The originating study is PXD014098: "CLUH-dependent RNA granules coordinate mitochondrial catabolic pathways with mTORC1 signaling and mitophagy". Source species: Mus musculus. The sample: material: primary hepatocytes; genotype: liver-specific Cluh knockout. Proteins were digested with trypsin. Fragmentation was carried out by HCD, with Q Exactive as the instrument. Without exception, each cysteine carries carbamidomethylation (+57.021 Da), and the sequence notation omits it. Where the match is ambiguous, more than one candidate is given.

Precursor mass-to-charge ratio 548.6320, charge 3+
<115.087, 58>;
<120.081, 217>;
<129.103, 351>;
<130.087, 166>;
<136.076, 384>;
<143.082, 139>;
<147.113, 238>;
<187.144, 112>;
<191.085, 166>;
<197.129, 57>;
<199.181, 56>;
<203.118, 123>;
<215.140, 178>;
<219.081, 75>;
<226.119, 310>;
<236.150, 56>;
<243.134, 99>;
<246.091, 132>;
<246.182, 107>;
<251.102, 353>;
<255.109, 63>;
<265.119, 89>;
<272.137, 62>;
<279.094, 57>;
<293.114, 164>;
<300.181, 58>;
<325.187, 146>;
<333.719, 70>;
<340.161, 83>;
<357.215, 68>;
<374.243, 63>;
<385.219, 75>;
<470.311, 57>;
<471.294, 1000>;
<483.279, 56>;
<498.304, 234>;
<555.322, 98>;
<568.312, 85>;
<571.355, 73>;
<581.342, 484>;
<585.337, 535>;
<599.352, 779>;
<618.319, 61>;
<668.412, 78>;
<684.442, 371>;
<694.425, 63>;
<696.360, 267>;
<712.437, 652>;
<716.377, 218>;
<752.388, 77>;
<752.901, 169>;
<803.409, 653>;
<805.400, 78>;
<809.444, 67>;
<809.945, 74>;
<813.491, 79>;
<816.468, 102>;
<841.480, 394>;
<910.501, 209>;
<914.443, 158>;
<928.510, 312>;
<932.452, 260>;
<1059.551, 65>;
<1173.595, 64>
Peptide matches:
#1 DRILTLESMNPQVK (prob. 99%)
Mods: none | Calculated monoisotopic mass: 1642.8712 Da | Mass error: +1.8 ppm | Matched intensity: 76% | Bond coverage: 12 of 13 | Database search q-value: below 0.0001 | Organism: Mus musculus | Neutral mass: 1642.874 Da
Peak annotations:
  129.103 y1-H2O
  130.087 y1-NH3
  147.113 y1
  187.144 LT-CO internal
  191.085 SM-CO internal
  197.129 LT-H2O internal
  215.140 LT internal
  219.081 SM internal
  226.119 PQ internal
  236.150 y4 2+
  243.134 LE internal
  246.091 MN internal
  246.182 y2
  255.109 b2-NH3
  272.137 b2
  300.181 b5 2+
  325.187 PQV internal
  340.161 NPQ internal
  357.215 y3-NH3
  374.243 y3
  385.219 b3
  470.311 a4
  471.294 y4
  498.304 b4
  568.312 y5-NH3
  571.355 a5
  581.342 b5-H2O
  585.337 y5
  599.352 b5
  684.442 a6
  694.425 b6-H2O
  712.437 b6
  716.377 y6
  803.409 y7
  841.480 b7
  910.501 b8-H2O
  914.443 y8-H2O
  928.510 b8
  932.452 y8
  1059.551 b9
  1173.595 b10